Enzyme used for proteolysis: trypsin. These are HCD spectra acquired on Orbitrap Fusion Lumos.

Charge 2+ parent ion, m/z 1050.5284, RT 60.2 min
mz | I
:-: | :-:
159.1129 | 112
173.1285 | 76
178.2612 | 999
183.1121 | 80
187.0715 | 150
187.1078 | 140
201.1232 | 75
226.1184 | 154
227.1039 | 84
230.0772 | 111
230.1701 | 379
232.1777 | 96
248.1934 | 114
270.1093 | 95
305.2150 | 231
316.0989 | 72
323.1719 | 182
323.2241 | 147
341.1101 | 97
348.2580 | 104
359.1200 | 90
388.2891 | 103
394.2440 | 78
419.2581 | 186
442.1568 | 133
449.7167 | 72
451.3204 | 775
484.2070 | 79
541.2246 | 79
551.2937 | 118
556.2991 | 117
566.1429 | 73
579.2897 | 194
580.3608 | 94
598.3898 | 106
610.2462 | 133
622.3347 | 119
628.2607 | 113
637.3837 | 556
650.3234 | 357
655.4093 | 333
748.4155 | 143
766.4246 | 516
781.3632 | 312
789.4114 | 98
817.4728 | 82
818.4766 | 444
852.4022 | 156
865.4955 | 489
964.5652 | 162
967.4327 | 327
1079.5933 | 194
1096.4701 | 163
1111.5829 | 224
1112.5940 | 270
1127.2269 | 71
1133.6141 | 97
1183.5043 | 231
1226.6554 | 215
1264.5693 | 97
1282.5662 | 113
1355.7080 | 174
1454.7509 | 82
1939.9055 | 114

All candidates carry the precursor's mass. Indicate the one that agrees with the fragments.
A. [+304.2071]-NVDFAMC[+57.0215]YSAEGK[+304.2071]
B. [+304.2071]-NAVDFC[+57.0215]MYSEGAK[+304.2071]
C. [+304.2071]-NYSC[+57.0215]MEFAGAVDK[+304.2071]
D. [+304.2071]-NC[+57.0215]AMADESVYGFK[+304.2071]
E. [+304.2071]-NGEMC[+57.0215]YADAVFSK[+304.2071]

Option D. Match counts for b and y ions: 3 for A, 2 for B, 2 for C, 14 for D and 2 for E.

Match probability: 99%
Peak assignments: 305.22 cleaved tag | 419.26 b1 | 451.32 y1 | 551.29 a2 | 579.29 b2 | 598.39 y2 | 622.33 a3 | 650.32 b3 | 655.41 y3 | 781.36 b4 | 818.48 y4 | 852.40 b5 | 967.43 b6 | 1096.47 b7 | 1133.61 y7 | 1183.50 b8 | 1264.57 b9-H2O | 1282.57 b9